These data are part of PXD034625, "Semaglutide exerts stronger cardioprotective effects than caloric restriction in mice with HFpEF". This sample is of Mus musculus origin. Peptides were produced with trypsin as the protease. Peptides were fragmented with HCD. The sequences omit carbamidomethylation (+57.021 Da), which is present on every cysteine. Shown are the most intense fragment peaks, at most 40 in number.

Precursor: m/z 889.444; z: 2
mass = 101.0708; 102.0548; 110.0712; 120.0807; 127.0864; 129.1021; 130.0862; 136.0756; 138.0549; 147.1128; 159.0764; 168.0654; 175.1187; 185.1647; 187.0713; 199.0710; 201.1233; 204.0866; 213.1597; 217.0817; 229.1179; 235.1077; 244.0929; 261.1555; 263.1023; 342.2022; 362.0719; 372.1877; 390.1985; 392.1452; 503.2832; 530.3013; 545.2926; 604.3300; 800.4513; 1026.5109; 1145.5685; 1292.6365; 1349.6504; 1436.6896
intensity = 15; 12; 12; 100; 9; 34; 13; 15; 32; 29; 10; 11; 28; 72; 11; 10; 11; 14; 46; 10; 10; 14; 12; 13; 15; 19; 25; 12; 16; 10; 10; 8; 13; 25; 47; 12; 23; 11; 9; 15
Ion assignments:
* 120.0807 = imm. F
* 185.1647 = a2
* 800.4513 = y7
* 213.1597 = b2
* 129.1021 = y1-H2O
* 147.1128 = y1
* 604.3300 = y5
* 1145.5685 = y10
* 342.2022 = b3
* 390.1985 = y3
* 1436.6896 = y13
* 261.1555 = y2
* 130.0862 = y1-NH3
* 1026.5109 = y9-H2O
* 102.0548 = imm. E
* 372.1877 = y3-H2O
* 244.0929 = internal-EN
* 1292.6365 = y11
* 201.1233 = internal-VT
* 217.0817 = internal-ES
* 503.2832 = y4
* 199.0710 = internal-ES-H2O
* 229.1179 = internal-VE
* 1349.6504 = y12
Peptide matches:
* LVESGFTT(fo)DPVTIENK (tentative, 50%)
* LVESGFT(fo)TDPVTIENK (speculative, 35%)
Same sequence; the site is what is uncertain.
Protein's organism: Mus musculus
Precursor neutral mass: 1776.873 Da